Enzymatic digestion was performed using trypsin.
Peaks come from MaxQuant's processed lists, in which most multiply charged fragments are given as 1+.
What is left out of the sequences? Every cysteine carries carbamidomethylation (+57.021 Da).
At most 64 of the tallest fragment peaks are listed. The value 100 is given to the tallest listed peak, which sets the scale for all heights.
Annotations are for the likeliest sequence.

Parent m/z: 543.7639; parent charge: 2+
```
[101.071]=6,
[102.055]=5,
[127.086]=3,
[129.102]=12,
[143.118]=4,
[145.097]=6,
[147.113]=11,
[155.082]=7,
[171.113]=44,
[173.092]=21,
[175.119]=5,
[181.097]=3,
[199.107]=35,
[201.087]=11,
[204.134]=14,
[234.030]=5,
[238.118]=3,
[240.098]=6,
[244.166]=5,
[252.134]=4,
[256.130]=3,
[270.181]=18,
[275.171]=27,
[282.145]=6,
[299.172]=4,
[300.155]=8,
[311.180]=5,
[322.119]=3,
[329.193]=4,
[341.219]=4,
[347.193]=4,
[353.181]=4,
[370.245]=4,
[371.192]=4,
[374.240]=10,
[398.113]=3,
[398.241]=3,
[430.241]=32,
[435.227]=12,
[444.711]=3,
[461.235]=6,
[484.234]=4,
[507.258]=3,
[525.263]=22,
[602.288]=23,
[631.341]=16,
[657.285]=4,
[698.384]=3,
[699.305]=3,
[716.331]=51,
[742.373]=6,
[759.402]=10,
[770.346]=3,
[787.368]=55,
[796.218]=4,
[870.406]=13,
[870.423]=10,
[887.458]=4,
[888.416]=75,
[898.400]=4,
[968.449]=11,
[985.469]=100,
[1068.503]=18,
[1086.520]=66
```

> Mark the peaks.
127.086 (GP-CO internal) | 145.097 (TA-CO internal) | 155.082 (GP internal) | 171.113 (a2) | 173.092 (TA internal) | 175.119 (y1) | 181.097 (b2-H2O) | 199.107 (b2) | 238.118 (TGP-H2O internal) | 256.130 (TGP internal) | 282.145 (b3-H2O) | 300.155 (b3) | 311.180 (y3-H2O) | 329.193 (y3) | 353.181 (b4-H2O) | 371.192 (b4) | 430.241 (y4) | 444.711 (y9^2+) | 484.234 (y10-H2O^2+) | 602.288 (y6) | 657.285 (b7) | 699.305 (y7-NH3) | 716.331 (y7) | 770.346 (y8-NH3) | 787.368 (y8) | 870.406 (y9-H2O) | 888.416 (y9) | 968.449 (y10-NH3) | 985.469 (y10) | 1086.520 (parent)

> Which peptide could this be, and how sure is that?
TPTANGDTGPR
Confidence: 99%

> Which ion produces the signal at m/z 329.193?
The peak at m/z 329.193 is assigned to y3, which represents the last 3 residues (GPR), charge 1+.

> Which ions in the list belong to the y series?
y1, y3, y4, y6, y7, y8, y9 and y10.

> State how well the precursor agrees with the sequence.
Calculated m/z: 543.7624; error: +2.8 ppm.